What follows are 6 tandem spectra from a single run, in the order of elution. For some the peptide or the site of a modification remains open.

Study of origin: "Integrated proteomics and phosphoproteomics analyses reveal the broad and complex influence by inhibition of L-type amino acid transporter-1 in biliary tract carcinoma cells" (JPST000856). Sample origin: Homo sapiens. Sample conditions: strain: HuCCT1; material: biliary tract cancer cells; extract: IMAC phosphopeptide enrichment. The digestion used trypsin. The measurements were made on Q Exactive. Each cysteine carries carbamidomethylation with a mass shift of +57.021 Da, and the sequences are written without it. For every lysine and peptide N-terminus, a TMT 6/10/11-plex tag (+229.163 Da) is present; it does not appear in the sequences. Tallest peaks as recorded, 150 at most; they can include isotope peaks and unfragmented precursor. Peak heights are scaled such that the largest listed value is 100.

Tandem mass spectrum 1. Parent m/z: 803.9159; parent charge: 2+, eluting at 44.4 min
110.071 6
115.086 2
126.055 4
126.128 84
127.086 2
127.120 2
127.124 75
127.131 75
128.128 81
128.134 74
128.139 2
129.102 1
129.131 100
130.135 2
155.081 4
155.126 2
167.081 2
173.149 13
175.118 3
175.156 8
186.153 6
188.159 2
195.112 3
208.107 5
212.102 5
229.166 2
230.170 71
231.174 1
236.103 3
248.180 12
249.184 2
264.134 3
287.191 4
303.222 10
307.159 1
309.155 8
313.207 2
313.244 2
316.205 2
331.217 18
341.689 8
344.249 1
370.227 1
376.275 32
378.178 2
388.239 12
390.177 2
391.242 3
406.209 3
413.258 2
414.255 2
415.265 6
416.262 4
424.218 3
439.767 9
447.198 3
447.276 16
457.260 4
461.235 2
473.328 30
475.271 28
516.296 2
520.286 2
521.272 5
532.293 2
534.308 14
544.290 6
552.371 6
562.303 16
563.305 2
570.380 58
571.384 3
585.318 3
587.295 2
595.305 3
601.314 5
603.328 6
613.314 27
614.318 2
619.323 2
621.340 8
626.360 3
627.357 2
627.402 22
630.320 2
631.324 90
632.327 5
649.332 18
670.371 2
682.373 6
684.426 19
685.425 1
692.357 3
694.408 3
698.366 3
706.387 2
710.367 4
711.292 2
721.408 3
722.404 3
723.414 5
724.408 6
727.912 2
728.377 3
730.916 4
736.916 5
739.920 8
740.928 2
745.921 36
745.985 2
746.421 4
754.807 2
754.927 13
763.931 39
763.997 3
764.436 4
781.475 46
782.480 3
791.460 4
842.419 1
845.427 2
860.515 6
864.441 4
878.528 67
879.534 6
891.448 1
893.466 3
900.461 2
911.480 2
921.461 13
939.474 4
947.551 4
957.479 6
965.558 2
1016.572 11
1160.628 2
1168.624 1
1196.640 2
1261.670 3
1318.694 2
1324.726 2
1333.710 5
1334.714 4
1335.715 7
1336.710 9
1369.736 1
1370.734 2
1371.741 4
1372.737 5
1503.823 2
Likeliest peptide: TGSSS(ph)PPGGPPK
Confidence: confident
Next best: none found
Mods: phosphorylation on S5 | Calculated monoisotopic mass: 1605.8169 Da | Matched intensity: 71% | Cleavages seen: 11 of 11 | Neutral mass: 1605.817 Da | Residues whose order the peaks leave open: none
Assigned peaks: reporter ion 126.128 | internal PG-CO 127.086 | reporter ion 127.120 | reporter ion 127.124 | reporter ion 127.131 | reporter ion 128.128 | reporter ion 128.134 | reporter ion 128.139 | reporter ion 129.131 | reporter ion 130.135 | internal PG 155.081 | internal PP 195.112 | internal PGG 212.102 | tag ion 230.170 | tag ion+i 231.174 | a1 303.222 | internal PPGG 309.155 | b1 331.217 | b2-H2O 370.227 | y1 376.275 | b2 388.239 | y6(2+) 391.242 | internal PPGGP 406.209 | y7(2+) 439.767 | a3 447.276 | b3-H2O 457.260 | y2 473.328 | b3 475.271 | a4 534.308 | b4-H2O 544.290 | y3-H2O 552.371 | b4 562.303 | b4+i 563.305 | y3 570.380 | y3+i 571.384 | y4 627.402 | b5-H3PO4 631.324 | b5-H3PO4+i 632.327 | y5 684.426 | y5+i 685.425 | b5-H2O 711.292 | b6-H3PO4 728.377 | precursor-H3PO4(2+) 754.927 | y6 781.475 | y6+i 782.480 | y7 878.528 | y7+i 879.534 | b9-H3PO4 939.474 | y8-H3PO4 947.551

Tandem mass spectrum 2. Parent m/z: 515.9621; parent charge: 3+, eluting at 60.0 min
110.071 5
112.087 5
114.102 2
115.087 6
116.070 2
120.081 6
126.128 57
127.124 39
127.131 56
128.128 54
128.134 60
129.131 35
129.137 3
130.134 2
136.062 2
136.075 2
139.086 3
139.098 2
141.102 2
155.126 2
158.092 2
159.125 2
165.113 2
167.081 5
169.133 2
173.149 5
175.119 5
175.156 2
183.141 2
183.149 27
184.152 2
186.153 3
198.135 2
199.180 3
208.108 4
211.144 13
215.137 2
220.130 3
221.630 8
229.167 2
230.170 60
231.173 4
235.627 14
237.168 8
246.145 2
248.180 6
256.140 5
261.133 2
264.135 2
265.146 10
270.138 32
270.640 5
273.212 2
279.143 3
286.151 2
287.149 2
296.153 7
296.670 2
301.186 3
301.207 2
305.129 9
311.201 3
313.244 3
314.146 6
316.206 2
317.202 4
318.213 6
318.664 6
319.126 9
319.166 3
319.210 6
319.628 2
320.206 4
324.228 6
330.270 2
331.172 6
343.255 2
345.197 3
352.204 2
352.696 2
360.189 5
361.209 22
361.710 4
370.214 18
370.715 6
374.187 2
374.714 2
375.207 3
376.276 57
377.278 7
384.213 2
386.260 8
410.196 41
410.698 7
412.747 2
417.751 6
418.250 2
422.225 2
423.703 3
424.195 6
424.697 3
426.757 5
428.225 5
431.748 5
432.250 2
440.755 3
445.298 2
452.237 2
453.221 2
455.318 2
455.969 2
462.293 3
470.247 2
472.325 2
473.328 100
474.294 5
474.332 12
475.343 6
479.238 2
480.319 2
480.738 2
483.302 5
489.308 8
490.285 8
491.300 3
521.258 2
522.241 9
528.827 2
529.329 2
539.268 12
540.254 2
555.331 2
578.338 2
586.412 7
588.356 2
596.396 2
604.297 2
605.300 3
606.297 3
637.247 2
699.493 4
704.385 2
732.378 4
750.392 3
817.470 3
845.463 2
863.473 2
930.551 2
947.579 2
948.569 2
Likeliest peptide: SSYLS(ph)ILPK
Confidence: possible
Next best: SSY(ph)LSILPK (unlikely); SS(ph)YLSILPK (unlikely)
The site of the modification is ambiguous.
Neutral mass: 1544.864 Da
Assigned peaks, assuming the first: reporter ion 126.128 | reporter ion 127.124 | reporter ion 127.131 | reporter ion 128.128 | reporter ion 128.134 | reporter ion 129.131 | reporter ion 129.137 | reporter ion 130.134 | Y immonium 136.075 | tag ion 230.170 | tag ion+i 231.173 | y2(2+) 237.168 | b1 317.202 | internal ILP 324.228 | y1 376.276 | y1+i 377.278 | y2-H2O 455.318 | y2 473.328 | y2+i 474.332 | precursor-H3PO4(3+) 483.302 | y3 586.412 | y4 699.493

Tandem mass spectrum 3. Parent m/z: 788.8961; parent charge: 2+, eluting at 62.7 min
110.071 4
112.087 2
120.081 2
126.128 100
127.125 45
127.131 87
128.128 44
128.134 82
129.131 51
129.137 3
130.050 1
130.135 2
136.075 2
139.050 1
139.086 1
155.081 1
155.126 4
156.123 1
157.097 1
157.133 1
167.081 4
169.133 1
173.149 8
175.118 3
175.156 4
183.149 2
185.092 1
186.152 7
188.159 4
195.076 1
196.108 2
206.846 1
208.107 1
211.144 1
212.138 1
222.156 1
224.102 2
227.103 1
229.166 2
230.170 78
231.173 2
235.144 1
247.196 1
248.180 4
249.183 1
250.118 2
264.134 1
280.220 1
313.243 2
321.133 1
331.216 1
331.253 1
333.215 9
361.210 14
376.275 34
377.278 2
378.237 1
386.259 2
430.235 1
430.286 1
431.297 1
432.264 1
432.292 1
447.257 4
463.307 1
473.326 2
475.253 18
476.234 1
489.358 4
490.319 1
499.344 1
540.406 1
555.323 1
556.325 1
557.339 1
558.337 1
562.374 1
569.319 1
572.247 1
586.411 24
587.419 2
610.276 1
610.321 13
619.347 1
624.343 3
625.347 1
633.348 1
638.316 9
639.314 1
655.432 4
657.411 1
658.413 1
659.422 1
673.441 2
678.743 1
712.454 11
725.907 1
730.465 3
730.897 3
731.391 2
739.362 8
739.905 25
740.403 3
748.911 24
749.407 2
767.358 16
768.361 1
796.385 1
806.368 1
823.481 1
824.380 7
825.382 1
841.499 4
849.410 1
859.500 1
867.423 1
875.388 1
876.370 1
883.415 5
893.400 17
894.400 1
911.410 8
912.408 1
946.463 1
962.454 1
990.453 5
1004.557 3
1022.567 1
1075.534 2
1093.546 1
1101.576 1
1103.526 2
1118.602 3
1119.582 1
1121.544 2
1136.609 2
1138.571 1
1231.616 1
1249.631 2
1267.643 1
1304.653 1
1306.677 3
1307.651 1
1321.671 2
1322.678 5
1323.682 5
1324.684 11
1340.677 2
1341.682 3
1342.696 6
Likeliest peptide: MNYEGS(ph)PIK
Confidence: confident
Next best: none found
Mods: phosphorylation on S6 | Calculated monoisotopic mass: 1575.7774 Da | Matched intensity: 77% | Cleavages seen: 8 of 8 | Neutral mass: 1575.778 Da | Residues whose order the peaks leave open: none
Assigned peaks: reporter ion 126.128 | reporter ion 127.125 | reporter ion 127.131 | reporter ion 128.128 | reporter ion 128.134 | reporter ion 129.131 | reporter ion 129.137 | reporter ion 130.135 | Y immonium 136.075 | internal PI-CO 183.149 | internal PI 211.144 | tag ion 230.170 | tag ion+i 231.173 | a1 333.215 | b1 361.210 | y1 376.275 | y1+i 377.278 | a2 447.257 | b2 475.253 | y2 489.358 | y3 586.411 | y3+i 587.419 | a3 610.321 | b3 638.316 | b3+i 639.314 | y4-H3PO4 655.432 | y5-H3PO4 712.454 | a4 739.362 | precursor-H3PO4(2+) 739.905 | precursor-H3PO4(2+)+i 740.403 | b4 767.358 | b4+i 768.361 | a5 796.385 | b5-H2O 806.368 | b5 824.380 | b5+i 825.382 | y6-H3PO4 841.499 | b6-H3PO4 893.400 | b6-H3PO4+i 894.400 | b7-H3PO4 990.453 | y7-H3PO4 1004.557 | y8-H3PO4 1118.602

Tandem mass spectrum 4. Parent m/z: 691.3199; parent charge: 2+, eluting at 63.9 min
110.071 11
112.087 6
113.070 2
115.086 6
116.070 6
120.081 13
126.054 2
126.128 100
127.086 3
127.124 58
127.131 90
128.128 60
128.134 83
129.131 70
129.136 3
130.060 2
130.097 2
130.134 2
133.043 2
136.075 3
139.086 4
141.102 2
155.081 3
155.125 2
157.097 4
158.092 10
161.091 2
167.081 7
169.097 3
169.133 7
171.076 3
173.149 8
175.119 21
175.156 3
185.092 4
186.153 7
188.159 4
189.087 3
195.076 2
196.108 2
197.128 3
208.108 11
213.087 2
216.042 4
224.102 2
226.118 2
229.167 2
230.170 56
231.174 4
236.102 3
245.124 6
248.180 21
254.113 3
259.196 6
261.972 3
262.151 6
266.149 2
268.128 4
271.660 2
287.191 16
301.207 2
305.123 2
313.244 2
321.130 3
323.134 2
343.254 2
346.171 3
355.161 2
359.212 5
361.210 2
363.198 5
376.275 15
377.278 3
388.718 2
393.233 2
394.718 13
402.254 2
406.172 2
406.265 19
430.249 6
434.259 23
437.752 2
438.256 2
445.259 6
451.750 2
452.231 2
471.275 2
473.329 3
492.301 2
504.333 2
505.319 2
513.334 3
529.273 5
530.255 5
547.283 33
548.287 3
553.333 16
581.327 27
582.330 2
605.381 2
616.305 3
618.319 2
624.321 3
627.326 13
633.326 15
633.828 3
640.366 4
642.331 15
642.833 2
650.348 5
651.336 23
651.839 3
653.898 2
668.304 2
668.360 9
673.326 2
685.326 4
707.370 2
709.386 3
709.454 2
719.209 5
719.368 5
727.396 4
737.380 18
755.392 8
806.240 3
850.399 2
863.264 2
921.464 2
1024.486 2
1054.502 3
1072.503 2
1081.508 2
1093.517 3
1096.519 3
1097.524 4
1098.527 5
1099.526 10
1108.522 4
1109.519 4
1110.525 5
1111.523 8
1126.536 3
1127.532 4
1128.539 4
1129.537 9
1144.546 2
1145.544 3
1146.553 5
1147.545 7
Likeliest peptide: GFFSS(ph)PSTSR
Confidence: probable
Next best: none found
Mods: phosphorylation on S5 | Calculated monoisotopic mass: 1380.6278 Da | Matched intensity: 64% | Cleavages seen: 8 of 9 | Neutral mass: 1380.625 Da | Residues whose order the peaks leave open: P6-S7
Assigned peaks: R-NH3 immonium 112.087 | F immonium 120.081 | reporter ion 126.128 | reporter ion 127.124 | reporter ion 127.131 | reporter ion 128.128 | reporter ion 128.134 | reporter ion 129.131 | reporter ion 129.136 | reporter ion 130.134 | y1-NH3 158.092 | y1 175.119 | tag ion 230.170 | tag ion+i 231.174 | y2-NH3 245.124 | a1 259.196 | y2 262.151 | b1 287.191 | y3-NH3 346.171 | y3 363.198 | a2 406.265 | b2 434.259 | y5-H2O 529.273 | y5-NH3 530.255 | y5 547.283 | y5+i 548.287 | a3 553.333 | b3 581.327 | b3+i 582.330 | y6-H3PO4 616.305 | a4 640.366 | precursor-H3PO4(2+) 642.331 | precursor-H3PO4(2+)+i 642.833 | b4-H2O 650.348 | b4 668.360 | b5-H3PO4 737.380 | y8-H3PO4 850.399 | b7-H3PO4 921.464

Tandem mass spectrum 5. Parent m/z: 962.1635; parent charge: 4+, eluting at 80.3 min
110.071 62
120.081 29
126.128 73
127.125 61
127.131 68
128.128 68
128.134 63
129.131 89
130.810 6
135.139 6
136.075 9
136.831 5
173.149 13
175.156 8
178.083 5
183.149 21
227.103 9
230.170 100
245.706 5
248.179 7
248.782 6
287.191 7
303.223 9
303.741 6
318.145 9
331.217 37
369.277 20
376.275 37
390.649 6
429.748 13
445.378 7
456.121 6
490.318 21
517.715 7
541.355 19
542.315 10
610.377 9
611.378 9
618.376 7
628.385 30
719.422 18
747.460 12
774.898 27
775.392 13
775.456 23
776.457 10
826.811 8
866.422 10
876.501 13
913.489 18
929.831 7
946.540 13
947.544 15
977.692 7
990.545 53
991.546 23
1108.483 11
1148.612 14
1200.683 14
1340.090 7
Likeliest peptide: TPLSFTNPLHS(ph)DDS(ph)DS(ph)DERNSDGAVTQNK
Confidence: possible
Next best: TPLSFTNPLHS(ph)DDS(ph)DSDERNS(ph)DGAVTQNK (unlikely); TPLSFTNPLHSDDS(ph)DS(ph)DERNS(ph)DGAVTQNK (unlikely); TPLSFTNPLHS(ph)DDSDS(ph)DERNS(ph)DGAVTQNK (unlikely)
The site of the modification is ambiguous.
Neutral mass: 3844.625 Da
Assigned peaks, assuming the first: H immonium 110.071 | F immonium 120.081 | reporter ion 126.128 | reporter ion 127.125 | reporter ion 127.131 | reporter ion 128.128 | reporter ion 128.134 | reporter ion 129.131 | tag ion 230.170 | a1 303.223 | b1 331.217 | y1 376.275 | y2 490.318 | b3 541.355 | b4-H2O 610.377 | y3 618.376 | b4 628.385 | y4 719.422 | a5 747.460 | b5 775.456 | b5+i 776.457 | y14-H3PO4(2+) 866.422 | b6 876.501 | y7 946.540 | y7+i 947.544 | b7 990.545 | b7+i 991.546 | y9 1148.612 | b9 1200.683

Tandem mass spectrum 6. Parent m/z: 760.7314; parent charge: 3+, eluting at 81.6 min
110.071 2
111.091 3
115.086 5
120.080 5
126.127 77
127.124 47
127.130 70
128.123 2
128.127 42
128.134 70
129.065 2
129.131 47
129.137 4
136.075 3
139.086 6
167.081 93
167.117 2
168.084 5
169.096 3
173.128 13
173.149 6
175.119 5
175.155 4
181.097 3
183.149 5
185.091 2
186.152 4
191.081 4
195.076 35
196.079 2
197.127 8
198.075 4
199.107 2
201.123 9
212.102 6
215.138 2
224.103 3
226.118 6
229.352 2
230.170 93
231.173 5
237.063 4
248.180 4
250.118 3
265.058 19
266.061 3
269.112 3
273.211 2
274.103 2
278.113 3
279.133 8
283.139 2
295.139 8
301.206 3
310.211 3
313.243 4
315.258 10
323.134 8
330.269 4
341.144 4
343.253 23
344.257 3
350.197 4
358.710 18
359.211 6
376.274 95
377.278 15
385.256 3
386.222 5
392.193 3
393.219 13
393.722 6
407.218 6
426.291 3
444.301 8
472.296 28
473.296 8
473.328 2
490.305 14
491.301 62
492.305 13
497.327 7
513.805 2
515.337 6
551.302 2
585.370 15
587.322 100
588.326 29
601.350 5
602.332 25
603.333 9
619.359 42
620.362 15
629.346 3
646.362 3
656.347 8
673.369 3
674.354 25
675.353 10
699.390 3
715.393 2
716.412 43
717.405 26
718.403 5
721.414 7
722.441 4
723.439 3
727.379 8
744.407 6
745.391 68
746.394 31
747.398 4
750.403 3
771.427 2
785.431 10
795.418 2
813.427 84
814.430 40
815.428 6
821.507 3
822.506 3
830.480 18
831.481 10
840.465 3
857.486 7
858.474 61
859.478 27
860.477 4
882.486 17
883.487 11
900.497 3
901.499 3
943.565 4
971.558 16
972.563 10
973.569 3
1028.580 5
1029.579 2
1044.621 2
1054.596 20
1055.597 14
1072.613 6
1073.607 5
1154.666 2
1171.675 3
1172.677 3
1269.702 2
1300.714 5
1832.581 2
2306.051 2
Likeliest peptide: LEN(deam)SALLT(ph)VEPSPQDK
Confidence: probable
Next best: none found
Mods: deamidation on N3 and phosphorylation on T8 | Calculated monoisotopic mass: 2279.1704 Da | Matched intensity: 74% | Cleavages seen: 12 of 15 | Neutral mass: 2279.172 Da | Residues whose order the peaks leave open: T8-E10, P11-S12
Assigned peaks: reporter ion 126.127 | reporter ion 127.124 | reporter ion 127.130 | reporter ion 128.123 | reporter ion 128.127 | reporter ion 128.134 | reporter ion 129.131 | reporter ion 129.137 | internal PS-H2O 167.081 | internal PS-H2O+i 168.084 | internal PS 185.091 | internal PQ 226.118 | tag ion 230.170 | tag ion+i 231.173 | internal N(deam)SA 274.103 | a1 315.258 | internal PQD 341.144 | b1 343.253 | b1+i 344.257 | y4-NH3(2+) 350.197 | y4(2+) 358.710 | y4(2+)+i 359.211 | y1 376.274 | y1+i 377.278 | y5-H2O(2+) 393.219 | y5-H2O(2+)+i 393.722 | a2 444.301 | b2 472.296 | b2+i 473.296 | y2 491.301 | y2+i 492.305 | b3 587.322 | b3+i 588.326 | y3-H2O 601.350 | y3-NH3 602.332 | y3-NH3+i 603.333 | y3 619.359 | y3+i 620.362 | a4 646.362 | b4-H2O 656.347 | b4 674.354 | b4+i 675.353 | y4-NH3 699.390 | y4 716.412 | b5-H2O 727.379 | b5 745.391 | b5+i 746.394 | b5+2i 747.398 | y5-H2O 785.431 | a6 830.480 | a6+i 831.481 | b6-H2O 840.465 | b6 858.474 | b6+i 859.478 | b6+2i 860.477 | y6-H2O 882.486 | y6-H2O+i 883.487 | y6 900.497 | y6+i 901.499 | a7 943.565 | b7 971.558 | b7+i 972.563 | b7+2i 973.569 | b8-H3PO4 1054.596 | b8-H3PO4+i 1055.597